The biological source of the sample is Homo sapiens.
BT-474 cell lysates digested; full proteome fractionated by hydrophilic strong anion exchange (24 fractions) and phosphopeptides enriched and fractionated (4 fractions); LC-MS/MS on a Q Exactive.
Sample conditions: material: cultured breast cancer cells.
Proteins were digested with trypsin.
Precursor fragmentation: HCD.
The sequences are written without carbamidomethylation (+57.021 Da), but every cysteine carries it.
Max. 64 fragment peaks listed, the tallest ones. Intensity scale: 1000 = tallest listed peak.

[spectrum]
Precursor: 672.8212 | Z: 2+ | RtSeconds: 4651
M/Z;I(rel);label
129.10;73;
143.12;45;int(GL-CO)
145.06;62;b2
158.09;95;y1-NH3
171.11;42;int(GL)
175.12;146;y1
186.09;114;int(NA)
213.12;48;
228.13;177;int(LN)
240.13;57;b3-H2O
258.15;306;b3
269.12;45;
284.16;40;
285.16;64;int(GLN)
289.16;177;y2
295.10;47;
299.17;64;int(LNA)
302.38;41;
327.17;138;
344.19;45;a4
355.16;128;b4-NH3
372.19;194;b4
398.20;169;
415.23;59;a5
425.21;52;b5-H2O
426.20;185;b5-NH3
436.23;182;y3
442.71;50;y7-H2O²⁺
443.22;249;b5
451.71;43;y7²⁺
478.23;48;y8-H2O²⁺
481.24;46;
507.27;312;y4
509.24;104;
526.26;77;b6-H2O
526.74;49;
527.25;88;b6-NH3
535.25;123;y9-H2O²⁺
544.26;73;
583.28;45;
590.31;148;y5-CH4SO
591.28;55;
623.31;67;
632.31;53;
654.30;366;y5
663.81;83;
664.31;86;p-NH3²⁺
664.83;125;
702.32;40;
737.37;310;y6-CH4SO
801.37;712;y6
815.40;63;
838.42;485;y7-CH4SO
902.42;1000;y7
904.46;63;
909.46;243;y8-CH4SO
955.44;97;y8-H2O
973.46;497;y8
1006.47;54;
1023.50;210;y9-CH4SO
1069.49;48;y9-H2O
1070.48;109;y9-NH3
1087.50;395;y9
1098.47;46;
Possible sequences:
#1 SGLNATFM(+15.99)AFNR | 99%
PTMs: oxidation on M8
Molecular formula: C58H89N17O18S
Theoretical neutral mass: 1343.6292 Da
Precursor mass error: -1.0 ppm
Protein match: Ribosomal protein S6 kinase alpha-4 (RPS6KA4, O75676)
Position in protein: 700-711
Protein's organism: Homo sapiens
Precursor neutral mass: 1343.628 Da